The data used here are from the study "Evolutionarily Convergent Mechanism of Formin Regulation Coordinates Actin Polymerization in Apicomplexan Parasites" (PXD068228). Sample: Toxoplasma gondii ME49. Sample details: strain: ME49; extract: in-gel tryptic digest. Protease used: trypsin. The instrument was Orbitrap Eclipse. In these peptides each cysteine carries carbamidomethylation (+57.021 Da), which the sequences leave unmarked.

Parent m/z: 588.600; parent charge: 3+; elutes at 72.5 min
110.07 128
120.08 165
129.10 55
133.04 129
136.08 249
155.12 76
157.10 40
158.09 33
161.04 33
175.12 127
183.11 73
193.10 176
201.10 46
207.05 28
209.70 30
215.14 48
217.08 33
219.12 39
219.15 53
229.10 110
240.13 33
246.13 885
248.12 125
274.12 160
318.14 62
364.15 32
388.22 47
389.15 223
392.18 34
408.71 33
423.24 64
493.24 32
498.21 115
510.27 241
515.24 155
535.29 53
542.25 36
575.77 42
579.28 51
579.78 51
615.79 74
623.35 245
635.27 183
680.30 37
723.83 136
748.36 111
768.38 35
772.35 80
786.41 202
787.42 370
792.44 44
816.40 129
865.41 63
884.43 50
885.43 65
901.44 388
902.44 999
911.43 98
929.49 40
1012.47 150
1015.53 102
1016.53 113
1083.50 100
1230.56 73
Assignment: GYPSEFATYLHYCR
Confidence in the match: 99%
Close rivals: nothing close
Molecular formula: C81H110N20O23S
Intensity explained: 30%
Bonds covered: 11 of 13
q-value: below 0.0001
Neutral mass: 1762.778 Da
Explained peaks: immonium H 110.07, immonium F 120.08, immonium C(cam) 133.04, immonium Y 136.08, y(1)-NH3 158.09, y(1) 175.12, a(2) 193.10, b(3) 318.14, int SEF 364.15, y(3) 498.21, y(12)³⁺ 515.24, y(8)²⁺ 542.25, y(9)²⁺ 615.79, y(4) 635.27, y(10)²⁺ 680.30, y(11)²⁺ 723.83, y(5) 748.36, y(12)²⁺ 772.35, y(6) 911.43, y(7) 1012.47, y(8) 1083.50, y(9) 1230.56
Likely also present: CLDYLSTFR, 2+, precursor 587.78. Ions: b(2) 274.12, b(3) 389.15, y(4) 510.27, y(5) 623.35, y(6) 786.41, y(7) 901.44